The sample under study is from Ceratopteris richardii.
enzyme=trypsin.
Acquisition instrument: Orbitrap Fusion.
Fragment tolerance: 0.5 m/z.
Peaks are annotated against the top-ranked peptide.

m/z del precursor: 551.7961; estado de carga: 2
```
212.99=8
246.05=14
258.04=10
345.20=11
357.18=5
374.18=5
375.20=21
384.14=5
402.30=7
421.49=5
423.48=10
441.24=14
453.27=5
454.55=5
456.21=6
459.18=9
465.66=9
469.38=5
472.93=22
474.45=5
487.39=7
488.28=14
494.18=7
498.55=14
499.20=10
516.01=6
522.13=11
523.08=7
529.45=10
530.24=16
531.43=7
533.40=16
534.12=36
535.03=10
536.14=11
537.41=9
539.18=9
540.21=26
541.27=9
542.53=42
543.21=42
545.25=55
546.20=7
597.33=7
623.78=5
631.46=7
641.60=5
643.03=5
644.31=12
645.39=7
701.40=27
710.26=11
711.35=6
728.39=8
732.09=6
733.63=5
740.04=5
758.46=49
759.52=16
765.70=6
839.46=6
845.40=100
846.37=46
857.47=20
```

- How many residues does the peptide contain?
  Peptide length = 12 residues.

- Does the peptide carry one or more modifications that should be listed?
  Modifications to report: none.

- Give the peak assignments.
  y2 246.05; y3 375.20; y4 488.28; y5 545.25; y6 644.31; y7 701.40; y8 758.46; y9 845.40; y9^2 423.48; y10^2 472.93; b3 258.04; b4 345.20; b5 402.30; b6 459.18; b9 728.39; b10 857.47; y3-18 357.18; b5-18 384.14; b6-18 441.24; b7-18 540.21; b8-18 597.33; b10-18 839.46; a5 374.18; prec-18^2 543.21; b7-18 iso1 541.27; y5 iso1 546.20; y8 iso1 759.52; y9 iso1 846.37

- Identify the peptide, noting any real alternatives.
  TGVSGGVGLEAR
Estimated probability: 0.99

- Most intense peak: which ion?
  Identity of m/z 845.40: y9 - the last 9 residues (SGGVGLEAR), charge 1+.

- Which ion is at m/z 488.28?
  The identity of the m/z 488.28 peak is y4: the last 4 residues (LEAR), charge 1+.

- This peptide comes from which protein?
  Uncharacterized protein (KP509_01G069000, A0A8T2VLQ6), residues 102 to 113.